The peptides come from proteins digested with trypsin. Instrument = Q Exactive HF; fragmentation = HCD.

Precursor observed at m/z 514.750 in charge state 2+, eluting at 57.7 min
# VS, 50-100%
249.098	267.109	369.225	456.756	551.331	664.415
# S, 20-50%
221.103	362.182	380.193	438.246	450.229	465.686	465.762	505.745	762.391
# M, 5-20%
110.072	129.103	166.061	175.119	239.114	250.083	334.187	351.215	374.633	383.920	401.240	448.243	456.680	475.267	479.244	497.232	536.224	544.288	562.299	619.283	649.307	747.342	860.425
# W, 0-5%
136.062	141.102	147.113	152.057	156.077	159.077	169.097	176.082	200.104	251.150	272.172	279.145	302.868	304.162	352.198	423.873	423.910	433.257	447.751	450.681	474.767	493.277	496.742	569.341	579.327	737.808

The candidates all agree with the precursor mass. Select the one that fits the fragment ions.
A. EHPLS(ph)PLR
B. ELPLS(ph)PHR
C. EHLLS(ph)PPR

C = EHLLS(ph)PPR.

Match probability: 99%
Fragment ions: 249.098 = b2-H2O, 369.225 = y3, 267.109 = b2, 664.415 = y6-H3PO4, 551.331 = y5-H3PO4, 465.762 = precursor-H3PO4++, 380.193 = b3, 362.182 = b3-H2O, 505.745 = precursor-H2O++, 762.391 = y6, 438.246 = y4-H3PO4, 450.229 = y7++, 401.240 = y7-H3PO4++, 562.299 = b5-H3PO4, 649.307 = y5, 536.224 = y4, 175.119 = y1, 110.072 = immonium H, 239.114 = a2, 475.267 = b4-H2O, 351.215 = y3-H2O, 272.172 = y2, 251.150 = internal HL, 493.277 = b4, 352.198 = a3